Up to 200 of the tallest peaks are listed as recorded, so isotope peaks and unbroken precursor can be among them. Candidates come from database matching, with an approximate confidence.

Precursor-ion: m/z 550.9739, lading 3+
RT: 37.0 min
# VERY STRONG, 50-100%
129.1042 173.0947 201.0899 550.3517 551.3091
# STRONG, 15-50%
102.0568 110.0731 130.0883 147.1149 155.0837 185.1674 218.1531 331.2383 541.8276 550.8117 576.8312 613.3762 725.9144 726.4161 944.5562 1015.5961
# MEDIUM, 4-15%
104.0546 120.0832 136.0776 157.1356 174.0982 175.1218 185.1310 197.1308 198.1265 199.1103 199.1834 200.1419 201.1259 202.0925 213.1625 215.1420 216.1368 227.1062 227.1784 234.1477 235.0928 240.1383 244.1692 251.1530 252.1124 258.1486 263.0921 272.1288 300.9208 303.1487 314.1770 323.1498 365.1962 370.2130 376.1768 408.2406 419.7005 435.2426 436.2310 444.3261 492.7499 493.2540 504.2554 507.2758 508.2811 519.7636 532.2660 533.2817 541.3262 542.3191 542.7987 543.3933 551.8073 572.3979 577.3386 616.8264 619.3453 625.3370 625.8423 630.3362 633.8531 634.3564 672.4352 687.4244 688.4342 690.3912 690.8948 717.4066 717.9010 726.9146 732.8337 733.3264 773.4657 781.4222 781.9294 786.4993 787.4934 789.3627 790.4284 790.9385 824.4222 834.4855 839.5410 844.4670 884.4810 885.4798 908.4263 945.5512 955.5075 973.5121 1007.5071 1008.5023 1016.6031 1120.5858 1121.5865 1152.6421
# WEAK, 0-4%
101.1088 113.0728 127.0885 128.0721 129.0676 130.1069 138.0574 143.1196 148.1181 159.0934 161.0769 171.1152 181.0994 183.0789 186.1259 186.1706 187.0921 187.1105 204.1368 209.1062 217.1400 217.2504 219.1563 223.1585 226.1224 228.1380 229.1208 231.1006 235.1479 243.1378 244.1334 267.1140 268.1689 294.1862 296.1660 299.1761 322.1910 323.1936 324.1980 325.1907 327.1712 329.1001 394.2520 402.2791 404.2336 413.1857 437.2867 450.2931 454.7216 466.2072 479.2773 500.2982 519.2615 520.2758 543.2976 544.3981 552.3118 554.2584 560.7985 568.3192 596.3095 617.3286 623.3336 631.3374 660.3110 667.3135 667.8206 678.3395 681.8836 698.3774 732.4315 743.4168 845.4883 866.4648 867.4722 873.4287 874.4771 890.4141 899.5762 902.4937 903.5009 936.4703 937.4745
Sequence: AEAINHAGNTEVLLAK 99%
Modified residues: none | Chemical formula: C71H119N21O24 | Monoisotopic mass: 1649.8737 Da | Share of listed intensity explained: 50% | Cleavages seen: 13 of 15 | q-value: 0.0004 | Measured neutral mass: 1649.900 Da | Order not fixed by the main ion series: G8-T10
Fragment matches: 173.0947 is a2, 129.1042 is y1-H2O, 201.0899 is b2, 147.1149 is y1, 725.9144 is y14²⁺, 102.0568 is Imm-E, 218.1531 is y2, 726.4161 is y14²⁺ iso1, 130.0883 is y1-NH3, 110.0731 is Imm-H, 331.2383 is y3, 185.1674 is internal VL-CO, 944.5562 is y9, 576.8312 is y11²⁺, 1015.5961 is y10, 157.1356 is internal AI-CO, 633.8531 is y12²⁺, 272.1288 is b3, 543.3933 is y5, 444.3261 is y4, 213.1625 is internal VL, 717.4066 is y14-NH3²⁺, 252.1124 is internal NH, 199.1834 is internal LL-CO, 185.1310 is internal AI, 726.9146 is y14²⁺ iso2, 634.3564 is y12²⁺ iso1, 174.0982 is a2 iso1, 200.1419 is y2-H2O, 1016.6031 is y10 iso1, 672.4352 is y6, 781.9294 is y15-NH3²⁺, 314.1770 is internal EAI, 201.1259 is y2-NH3, 781.4222 is y15-H2O²⁺, 227.1784 is internal LL, 202.0925 is b2 iso1, 945.5512 is y9 iso1, 690.3912 is y13²⁺, 625.3370 is y12-NH3²⁺, 690.8948 is y13²⁺ iso1, 365.1962 is internal INH, 323.1498 is internal NHA, 790.4284 is y15²⁺, 1152.6421 is y11, 625.8423 is y12-NH3²⁺ iso1, 209.1062 is internal HA, 231.1006 is internal TE, 219.1563 is y2 iso1, 186.1706 is internal VL-CO iso1, 299.1761 is internal AIN, 183.0789 is b2-H2O, 130.1069 is y1-H2O iso1, 229.1208 is internal EV, 544.3981 is y5 iso1, 148.1181 is y1 iso1, 101.1088 is Imm-K, 228.1380 is internal IN, 244.1334 is a3, 681.8836 is y13-NH3²⁺, 296.1660 is internal EAI-H2O, 568.3192 is y11-NH3²⁺, 129.0676 is internal AG

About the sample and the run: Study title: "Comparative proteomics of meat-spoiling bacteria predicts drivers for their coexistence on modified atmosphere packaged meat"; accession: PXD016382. Recorded for this sample: material: bacterial cells; medium: meat simulation medium; time: exponential growth phase. enzyme=trypsin. Note that the data were acquired on Q Exactive HF-X with HCD fragmentation.